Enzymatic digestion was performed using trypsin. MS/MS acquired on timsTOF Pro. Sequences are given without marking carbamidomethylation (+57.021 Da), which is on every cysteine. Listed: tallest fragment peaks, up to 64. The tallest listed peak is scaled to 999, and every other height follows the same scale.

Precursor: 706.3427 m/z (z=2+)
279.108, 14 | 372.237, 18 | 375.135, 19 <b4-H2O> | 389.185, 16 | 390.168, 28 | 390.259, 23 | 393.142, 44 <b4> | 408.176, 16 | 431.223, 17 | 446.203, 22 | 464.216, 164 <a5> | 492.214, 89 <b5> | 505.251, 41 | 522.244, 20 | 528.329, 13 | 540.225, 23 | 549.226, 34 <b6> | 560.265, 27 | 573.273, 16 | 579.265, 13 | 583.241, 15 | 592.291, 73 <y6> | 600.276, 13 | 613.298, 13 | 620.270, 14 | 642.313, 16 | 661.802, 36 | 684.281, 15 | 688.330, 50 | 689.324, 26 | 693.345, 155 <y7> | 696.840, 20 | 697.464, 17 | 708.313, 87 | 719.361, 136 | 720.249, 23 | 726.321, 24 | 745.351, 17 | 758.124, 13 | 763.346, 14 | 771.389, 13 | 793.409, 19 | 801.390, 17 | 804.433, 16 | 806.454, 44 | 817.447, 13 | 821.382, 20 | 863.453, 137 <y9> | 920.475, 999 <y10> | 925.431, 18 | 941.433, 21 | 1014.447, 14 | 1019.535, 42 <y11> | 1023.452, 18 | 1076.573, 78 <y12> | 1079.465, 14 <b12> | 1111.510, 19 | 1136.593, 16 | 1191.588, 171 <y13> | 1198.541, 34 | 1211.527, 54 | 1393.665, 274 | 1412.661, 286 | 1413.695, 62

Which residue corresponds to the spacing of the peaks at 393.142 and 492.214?
The interval measures 99.072 and matches valine (V), residue mass 99.068.

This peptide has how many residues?
15 residues long.

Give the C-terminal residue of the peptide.
That is lysine (K).

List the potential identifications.
GYDGVGGLTSDGVSK (confidence 99%)

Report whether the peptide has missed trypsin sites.
Count: 0.

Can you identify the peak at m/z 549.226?
The signal at m/z 549.226 is annotated b6: the first 6 residues (GYDGVG), charge 1+.